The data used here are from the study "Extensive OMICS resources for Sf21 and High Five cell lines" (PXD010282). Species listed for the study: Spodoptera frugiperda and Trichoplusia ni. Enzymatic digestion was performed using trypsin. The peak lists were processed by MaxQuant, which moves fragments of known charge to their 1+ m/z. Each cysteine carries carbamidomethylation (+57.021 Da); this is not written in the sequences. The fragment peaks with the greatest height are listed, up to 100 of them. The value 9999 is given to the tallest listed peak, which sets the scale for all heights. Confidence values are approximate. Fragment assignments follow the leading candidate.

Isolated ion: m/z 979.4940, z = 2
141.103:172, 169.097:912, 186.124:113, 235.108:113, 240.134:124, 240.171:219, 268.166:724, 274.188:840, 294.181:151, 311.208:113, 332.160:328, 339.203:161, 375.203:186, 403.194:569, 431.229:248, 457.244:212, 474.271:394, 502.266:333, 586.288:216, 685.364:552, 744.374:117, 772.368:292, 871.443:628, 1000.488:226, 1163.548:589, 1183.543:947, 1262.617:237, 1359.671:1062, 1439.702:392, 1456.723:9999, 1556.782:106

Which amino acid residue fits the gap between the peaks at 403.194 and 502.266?
The interval measures 99.072 and matches valine (V), residue mass 99.068.

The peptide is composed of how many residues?
The peptide is 17 residues long.

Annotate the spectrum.
274.188,y2 +VR
685.364,y6
871.443,y7 +W
1000.488,y8 +E
1163.548,y9 +Y
1262.617,y10 +V
1359.671,y11 +P
1456.723,y12 +P
235.108,b2 +YA
332.160,b3 +P
403.194,b4 +A
502.266,b5 +V
1439.702,y12-NH3
375.203,a4
474.271,a5
141.103,int. AP-CO
169.097,int. AP
240.134,int. APA
268.166,int. PAV
294.181,int. VPP
339.203,int. APAV
457.244,int. PPVY
586.288,int. PPVYE
772.368,int. PPVYEW

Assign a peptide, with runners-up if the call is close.
YAPAVPPVYEWPQADVR - 99%